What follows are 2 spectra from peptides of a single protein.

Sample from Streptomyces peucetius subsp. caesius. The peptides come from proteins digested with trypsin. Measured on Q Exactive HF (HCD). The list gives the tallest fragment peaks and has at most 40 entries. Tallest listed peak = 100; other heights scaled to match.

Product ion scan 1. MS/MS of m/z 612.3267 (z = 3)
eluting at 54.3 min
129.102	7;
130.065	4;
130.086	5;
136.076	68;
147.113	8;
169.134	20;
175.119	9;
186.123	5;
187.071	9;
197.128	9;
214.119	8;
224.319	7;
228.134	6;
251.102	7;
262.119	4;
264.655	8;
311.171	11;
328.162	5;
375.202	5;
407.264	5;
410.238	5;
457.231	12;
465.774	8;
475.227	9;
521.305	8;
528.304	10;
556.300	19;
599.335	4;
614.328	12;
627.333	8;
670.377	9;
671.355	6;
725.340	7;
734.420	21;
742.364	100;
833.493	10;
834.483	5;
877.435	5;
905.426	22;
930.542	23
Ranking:
1. RGGWVADYPVNVNFIK (secure)
Peak labels:
mz,ion
147.113,y1+
407.264,y3+
521.305,y4+
734.420,y6+
833.493,y7+
930.542,y8+
465.774,y8++
457.231,b4+
556.300,b5+
627.333,b6+
742.364,b7+
905.426,b8+
129.102,y1-H2O+
130.086,y1-NH3+
725.340,b7-NH3+
528.304,a5+
877.435,a8+
169.134,int. PV-CO
186.123,int. VN-CO
187.071,int. AD
197.128,int. PV
214.119,int. VN
262.119,int. NF
311.171,int. PVN
328.162,int. NVN
375.202,int. NFI
410.238,int. PVNV
475.227,int. NVNF
671.355,int. PVNVNF
136.076,imm(Y)

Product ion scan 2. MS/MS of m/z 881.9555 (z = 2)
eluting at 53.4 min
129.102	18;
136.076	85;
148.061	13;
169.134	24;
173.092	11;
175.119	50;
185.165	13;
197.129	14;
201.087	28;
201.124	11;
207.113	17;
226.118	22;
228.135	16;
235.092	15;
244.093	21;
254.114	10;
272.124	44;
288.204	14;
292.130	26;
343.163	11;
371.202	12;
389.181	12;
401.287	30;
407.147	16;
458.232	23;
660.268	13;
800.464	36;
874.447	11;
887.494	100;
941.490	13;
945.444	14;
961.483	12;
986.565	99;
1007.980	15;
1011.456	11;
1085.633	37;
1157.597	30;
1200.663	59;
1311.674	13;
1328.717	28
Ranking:
1. EAAYQDVVSGNLDIIR (secure)
Peak labels:
mz,ion
175.119,y1+
288.204,y2+
401.287,y3+
800.464,y7+
887.494,y8+
986.565,y9+
1085.633,y10+
1200.663,y11+
1328.717,y12+
201.087,b2+
272.124,b3+
254.114,b3-H2O+
660.268,b6-H2O+
173.092,a2+
228.135,int. NL
244.093,int. QD
292.130,int. YQ
343.163,int. QDV
136.076,imm(Y)

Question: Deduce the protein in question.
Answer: ABC transporter substrate-binding protein (OGH68_23870, A0ABY6IDD0).

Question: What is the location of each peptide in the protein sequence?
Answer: EAAYQDVVSGNLDIIR (256-271), RGGWVADYPVNVNFIK (436-451).

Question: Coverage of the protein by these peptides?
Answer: Sequence coverage is 6% (32 of 538 residues).